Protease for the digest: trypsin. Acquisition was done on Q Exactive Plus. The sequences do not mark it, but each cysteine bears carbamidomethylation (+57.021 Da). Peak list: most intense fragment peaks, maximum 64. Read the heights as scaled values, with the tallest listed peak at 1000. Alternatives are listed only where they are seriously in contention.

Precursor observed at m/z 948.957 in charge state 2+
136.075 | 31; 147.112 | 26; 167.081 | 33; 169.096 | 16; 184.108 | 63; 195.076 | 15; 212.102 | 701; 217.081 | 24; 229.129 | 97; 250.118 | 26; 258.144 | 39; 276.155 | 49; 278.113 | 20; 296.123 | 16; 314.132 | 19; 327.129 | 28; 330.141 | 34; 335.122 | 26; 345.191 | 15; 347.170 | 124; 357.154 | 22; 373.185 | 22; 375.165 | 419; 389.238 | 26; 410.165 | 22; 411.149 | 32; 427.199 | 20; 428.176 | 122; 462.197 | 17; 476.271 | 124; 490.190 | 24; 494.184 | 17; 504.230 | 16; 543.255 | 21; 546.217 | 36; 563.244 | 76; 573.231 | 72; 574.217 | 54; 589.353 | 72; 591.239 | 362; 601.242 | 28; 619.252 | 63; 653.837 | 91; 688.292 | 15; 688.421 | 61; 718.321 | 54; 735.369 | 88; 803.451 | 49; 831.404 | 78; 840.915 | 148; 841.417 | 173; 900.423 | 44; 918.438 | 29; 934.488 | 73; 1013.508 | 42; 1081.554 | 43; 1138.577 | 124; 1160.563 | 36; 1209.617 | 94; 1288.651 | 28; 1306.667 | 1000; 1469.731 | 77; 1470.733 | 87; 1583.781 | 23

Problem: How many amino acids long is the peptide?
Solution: The peptide is 17 residues long.

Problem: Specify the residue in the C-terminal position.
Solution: Lysine, K.

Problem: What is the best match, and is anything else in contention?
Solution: TDPNYPAGFMDVISIEK, probability 99%

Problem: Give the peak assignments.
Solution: immonium Y at 136.08, y1+ at 147.11, internal-PA at 169.10, internal-PN-CO at 184.11, internal-PN at 212.10, b2+ at 217.08, internal-NY-CO at 250.12, y2-H2O+ at 258.14, y2+ at 276.16, internal-NY at 278.11, b3-H2O+ at 296.12, b3+ at 314.13, internal-DPN at 327.13, internal-PAGF at 373.19, internal-PNY at 375.17, y3+ at 389.24, b4-H2O+ at 410.17, b4-NH3+ at 411.15, b4+ at 428.18, y4+ at 476.27, internal-DPNY at 490.19, internal-PNYPA at 543.26, a5+ at 563.24, b5-H2O+ at 573.23, b5-NH3+ at 574.22, y5+ at 589.35, b5+ at 591.24, internal-PAGFMD at 619.25, y12++ at 653.84, b6+ at 688.29, y6+ at 688.42, y13++ at 735.37, y7+ at 803.45, y15++ at 840.92, y15++ iso1 at 841.42, y8+ at 934.49, y9+ at 1081.55, y10+ at 1138.58, y11+ at 1209.62, y12-H2O+ at 1288.65, y12+ at 1306.67, y13+ at 1469.73, y13+ iso1 at 1470.73, y14+ at 1583.78

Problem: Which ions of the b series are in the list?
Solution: b2, b3, b4, b5 and b6.

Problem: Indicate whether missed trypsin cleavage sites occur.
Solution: Zero.

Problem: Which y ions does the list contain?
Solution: y1, y2, y3, y4, y5, y6, y7, y8, y9, y10, y11, y12, y13, y14 and y15.